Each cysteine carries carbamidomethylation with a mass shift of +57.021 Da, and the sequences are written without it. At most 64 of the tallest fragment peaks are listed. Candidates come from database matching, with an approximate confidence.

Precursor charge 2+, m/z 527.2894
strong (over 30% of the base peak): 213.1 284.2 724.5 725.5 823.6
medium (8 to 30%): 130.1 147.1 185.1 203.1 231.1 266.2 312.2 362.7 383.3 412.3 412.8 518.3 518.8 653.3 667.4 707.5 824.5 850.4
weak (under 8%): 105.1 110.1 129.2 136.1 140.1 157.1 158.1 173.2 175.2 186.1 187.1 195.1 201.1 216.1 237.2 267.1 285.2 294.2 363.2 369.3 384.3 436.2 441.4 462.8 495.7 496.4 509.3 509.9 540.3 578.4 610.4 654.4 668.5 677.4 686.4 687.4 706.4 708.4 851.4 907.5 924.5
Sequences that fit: {"ETVGGNIVHK": "firm, 99%"}
PTMs: none | Calculated monoisotopic mass: 1052.5615 Da | Mass error: +2.6 ppm | Bonds covered: 9 of 9 | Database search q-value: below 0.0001 | Neutral mass: 1052.564 Da
Peaks accounted for:
110.1	immonium H
129.2	y1-H2O
130.1	y1-NH3
147.1	y1
203.1	a2
213.1	b2-H2O
231.1	b2
266.2	y2-H2O
284.2	y2
312.2	b3-H2O
362.7	y7 2+
369.3	b4-H2O
383.3	y3
384.3	y3 13C
412.3	y8 2+
462.8	y9 2+
496.4	y4
518.3	precursor-H2O 2+
540.3	b6-H2O
610.4	y5
653.3	b7-H2O
667.4	y6
668.5	y6 13C
706.4	y7-H2O
707.5	y7-NH3
708.4	y7-NH3 13C
724.5	y7
725.5	y7 13C
823.6	y8
824.5	y8 13C
907.5	b9
924.5	y9

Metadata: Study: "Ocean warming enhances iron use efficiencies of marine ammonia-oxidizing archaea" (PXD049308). The sample was prepared from Nitrosopumilus maritimus SCM1. The peptides result from digestion with trypsin. MS used: Orbitrap Fusion. Fragment m/z values are accurate only to about 0.5.